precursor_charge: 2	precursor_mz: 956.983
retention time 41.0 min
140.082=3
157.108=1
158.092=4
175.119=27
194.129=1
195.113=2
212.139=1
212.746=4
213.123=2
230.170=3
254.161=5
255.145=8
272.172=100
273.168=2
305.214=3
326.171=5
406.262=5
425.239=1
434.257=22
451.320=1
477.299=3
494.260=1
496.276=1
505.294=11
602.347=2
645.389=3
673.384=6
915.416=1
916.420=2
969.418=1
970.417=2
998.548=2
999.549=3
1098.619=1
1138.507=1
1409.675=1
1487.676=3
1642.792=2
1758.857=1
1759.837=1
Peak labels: {"272.172": "y_2", "175.119": "y_1", "434.257": "b_1", "505.294": "b_2", "255.145": "y_2-NH3", "673.384": "b_4", "254.161": "y_2-H2O", "326.171": "internal PLD", "406.262": "a_1", "158.092": "y_1-NH3", "477.299": "a_2", "645.389": "a_4", "305.214": "cleaved tag", "998.548": "b_7", "916.420": "y_9 isotope", "602.347": "b_3", "157.108": "y_1-H2O", "915.416": "y_9", "425.239": "internal PLDV", "494.260": "internal PAPLD", "496.276": "internal PLDVA"}
Interpretation: (tmtpro)-EAPAPLDVAGGEDDPR (good, 90%)
Modified residues: a TMTpro tag on the N-terminus; Theoretical neutral mass: 1911.9499 Da; Explained intensity: 86%; Cleavages seen: 7 of 15; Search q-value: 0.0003; Species: Rattus norvegicus; Order not shown by the fragments: P5-D7, V8-D14

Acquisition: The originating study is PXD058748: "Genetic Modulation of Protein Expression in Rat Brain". The specimen is from Rattus norvegicus. Conditions of this sample: material: whole brain. Digestion: trypsin. Note that the data were acquired on Orbitrap Fusion with HCD fragmentation.